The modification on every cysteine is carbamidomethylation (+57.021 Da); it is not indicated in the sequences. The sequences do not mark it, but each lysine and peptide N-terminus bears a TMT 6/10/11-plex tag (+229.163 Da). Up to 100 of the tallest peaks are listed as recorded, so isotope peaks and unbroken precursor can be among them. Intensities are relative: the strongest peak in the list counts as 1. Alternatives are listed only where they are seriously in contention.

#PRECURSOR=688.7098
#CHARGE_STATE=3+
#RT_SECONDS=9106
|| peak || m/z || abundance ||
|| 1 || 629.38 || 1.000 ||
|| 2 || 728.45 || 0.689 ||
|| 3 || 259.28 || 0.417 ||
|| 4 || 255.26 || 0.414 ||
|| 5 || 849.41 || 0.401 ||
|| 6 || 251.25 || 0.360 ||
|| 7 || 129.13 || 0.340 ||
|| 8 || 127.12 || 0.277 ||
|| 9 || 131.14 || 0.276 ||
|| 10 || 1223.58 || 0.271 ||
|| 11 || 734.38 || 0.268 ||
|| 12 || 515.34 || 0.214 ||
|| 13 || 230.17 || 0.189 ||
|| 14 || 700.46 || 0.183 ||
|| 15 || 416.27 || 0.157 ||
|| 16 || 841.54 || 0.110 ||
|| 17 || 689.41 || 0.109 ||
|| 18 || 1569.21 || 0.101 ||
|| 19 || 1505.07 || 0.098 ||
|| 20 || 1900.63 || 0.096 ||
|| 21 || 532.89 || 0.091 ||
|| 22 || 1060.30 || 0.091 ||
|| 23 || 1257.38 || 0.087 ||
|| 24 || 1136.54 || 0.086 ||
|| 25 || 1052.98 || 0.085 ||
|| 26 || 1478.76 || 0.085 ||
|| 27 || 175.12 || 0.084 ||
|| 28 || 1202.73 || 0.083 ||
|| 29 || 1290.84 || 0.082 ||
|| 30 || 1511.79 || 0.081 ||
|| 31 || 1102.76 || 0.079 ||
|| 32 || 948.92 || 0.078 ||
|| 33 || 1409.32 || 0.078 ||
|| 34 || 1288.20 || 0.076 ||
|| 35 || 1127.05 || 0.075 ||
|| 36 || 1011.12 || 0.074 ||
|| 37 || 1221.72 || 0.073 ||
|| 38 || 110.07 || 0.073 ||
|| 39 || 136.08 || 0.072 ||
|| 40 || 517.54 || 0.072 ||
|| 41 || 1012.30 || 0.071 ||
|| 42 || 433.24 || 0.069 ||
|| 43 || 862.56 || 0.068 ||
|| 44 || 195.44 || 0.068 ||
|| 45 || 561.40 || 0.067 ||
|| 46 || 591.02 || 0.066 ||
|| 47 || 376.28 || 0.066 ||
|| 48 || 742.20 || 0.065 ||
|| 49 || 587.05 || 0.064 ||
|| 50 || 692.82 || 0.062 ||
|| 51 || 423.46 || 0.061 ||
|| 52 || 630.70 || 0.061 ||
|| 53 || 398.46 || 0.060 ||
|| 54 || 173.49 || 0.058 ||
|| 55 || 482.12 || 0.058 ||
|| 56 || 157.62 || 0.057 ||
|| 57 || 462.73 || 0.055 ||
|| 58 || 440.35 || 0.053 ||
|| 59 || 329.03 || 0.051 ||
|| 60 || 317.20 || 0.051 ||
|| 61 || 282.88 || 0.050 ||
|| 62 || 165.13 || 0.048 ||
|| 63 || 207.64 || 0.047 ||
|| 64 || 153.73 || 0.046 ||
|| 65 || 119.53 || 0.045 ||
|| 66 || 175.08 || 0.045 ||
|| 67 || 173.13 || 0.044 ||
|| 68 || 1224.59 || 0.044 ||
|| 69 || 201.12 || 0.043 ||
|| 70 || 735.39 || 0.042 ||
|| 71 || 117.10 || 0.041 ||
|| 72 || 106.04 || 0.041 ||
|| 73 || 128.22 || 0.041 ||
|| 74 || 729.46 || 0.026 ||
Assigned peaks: y1+ (175.12) | y7+ (734.38) | y8+ (849.41) | y12+ (1223.58) | b1+ (317.20) | b2+ (416.27) | b3+ (515.34) | b4+ (629.38) | b5+ (728.45) | b6+ (841.54) | a5+ (700.46) | int(IS-CO) (173.13) | int(IS) (201.12) | intact tag (230.17) | tag reporter (127.12) | tag reporter (129.13) | tag reporter (131.14) | b5+ iso1 (729.46) | y7+ iso1 (735.39) | y12+ iso1 (1224.59)
Candidates: {"SVVNVISSSLDGSTVTNR": "99%"}
Mods: only the fixed ones | Calculated mass: 2063.1062 Da | Cleavages seen: 9 of 17 | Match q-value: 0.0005 | Neutral mass: 2063.108 Da | Order taken from the database: S7-L10, G12-N17

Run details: In terms of species, the sample is from Mytilus galloprovincialis. Sample details: run type: fraction series; material: gills; mixed conditions: control, solvent control (acetone) and TDCPP 10 µg/L at 7 and 28 days; extract: high pH reversed-phase peptide fraction; fraction: fraction 6. Cleavage enzyme: trypsin. Instrument = LTQ Orbitrap Elite.